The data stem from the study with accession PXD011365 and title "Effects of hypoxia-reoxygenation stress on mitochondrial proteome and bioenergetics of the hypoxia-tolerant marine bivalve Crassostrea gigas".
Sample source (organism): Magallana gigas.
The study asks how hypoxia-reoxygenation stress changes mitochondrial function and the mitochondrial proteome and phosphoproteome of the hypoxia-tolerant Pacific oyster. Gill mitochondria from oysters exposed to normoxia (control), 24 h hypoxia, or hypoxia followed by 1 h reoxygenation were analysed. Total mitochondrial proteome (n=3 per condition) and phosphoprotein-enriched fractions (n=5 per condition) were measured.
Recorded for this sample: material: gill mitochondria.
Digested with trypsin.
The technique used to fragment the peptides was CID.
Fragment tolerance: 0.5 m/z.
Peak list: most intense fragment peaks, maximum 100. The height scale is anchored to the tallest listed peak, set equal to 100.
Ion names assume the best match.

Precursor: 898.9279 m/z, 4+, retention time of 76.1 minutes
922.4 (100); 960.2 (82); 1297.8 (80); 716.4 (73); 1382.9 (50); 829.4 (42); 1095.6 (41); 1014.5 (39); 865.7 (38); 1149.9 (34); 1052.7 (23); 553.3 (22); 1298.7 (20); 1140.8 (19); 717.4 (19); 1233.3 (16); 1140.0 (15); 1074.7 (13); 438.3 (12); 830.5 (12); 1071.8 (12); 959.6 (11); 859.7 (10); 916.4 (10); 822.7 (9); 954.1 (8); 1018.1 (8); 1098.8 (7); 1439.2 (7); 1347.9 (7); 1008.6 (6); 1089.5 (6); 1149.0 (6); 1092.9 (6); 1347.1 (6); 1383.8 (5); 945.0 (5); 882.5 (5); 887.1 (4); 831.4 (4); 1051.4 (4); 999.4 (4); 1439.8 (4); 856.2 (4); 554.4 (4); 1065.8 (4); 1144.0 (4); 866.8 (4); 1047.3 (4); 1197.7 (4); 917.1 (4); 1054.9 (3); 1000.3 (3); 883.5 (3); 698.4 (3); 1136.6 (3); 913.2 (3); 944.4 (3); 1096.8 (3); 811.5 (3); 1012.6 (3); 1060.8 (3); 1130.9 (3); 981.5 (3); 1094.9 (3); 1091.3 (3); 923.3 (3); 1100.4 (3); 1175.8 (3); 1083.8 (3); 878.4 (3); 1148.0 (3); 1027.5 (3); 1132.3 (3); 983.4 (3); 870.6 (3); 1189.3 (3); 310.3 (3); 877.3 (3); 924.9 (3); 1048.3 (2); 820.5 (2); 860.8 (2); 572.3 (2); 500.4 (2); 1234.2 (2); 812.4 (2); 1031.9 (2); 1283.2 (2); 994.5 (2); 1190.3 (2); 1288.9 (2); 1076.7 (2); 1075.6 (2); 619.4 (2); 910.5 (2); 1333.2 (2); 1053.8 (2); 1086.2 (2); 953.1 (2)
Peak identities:
- y2, 310.3
- y4, 438.3
- y5, 553.3
- y6, 716.4
- y7, 829.4
- y9, 999.4
- b6, 572.3
- b19²⁺, 1074.7
- b20²⁺, 1140.0
- b22²⁺, 1233.3
- b22³⁺, 822.7
- b23²⁺, 1297.8
- b23³⁺, 865.7
- b25²⁺, 1382.9
- b25³⁺, 922.4
- b26³⁺, 960.2
- b27³⁺, 1014.5
- b28³⁺, 1052.7
- b29³⁺, 1071.8
- b30³⁺, 1095.6
- b31³⁺, 1149.9
- y8-H2O, 882.5
- b25-H2O³⁺, 916.4
- y6+i, 717.4
- y7+i, 830.5
- y9+i, 1000.3
Ranking:
#1 DALNSAMDEELARDEKVFLMGEEVALYDGAYK | almost certain
PTMs: none; Chemical formula: C156H242N38O55S2; Monoisotopic mass: 3591.6749 Da; Mass error: +2.1 ppm; Bonds covered: 12 of 31; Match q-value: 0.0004; Measured neutral mass: 3591.682 Da; Residues whose order the peaks leave open: D1-A6, M7-L19, G21-E22, V24-A25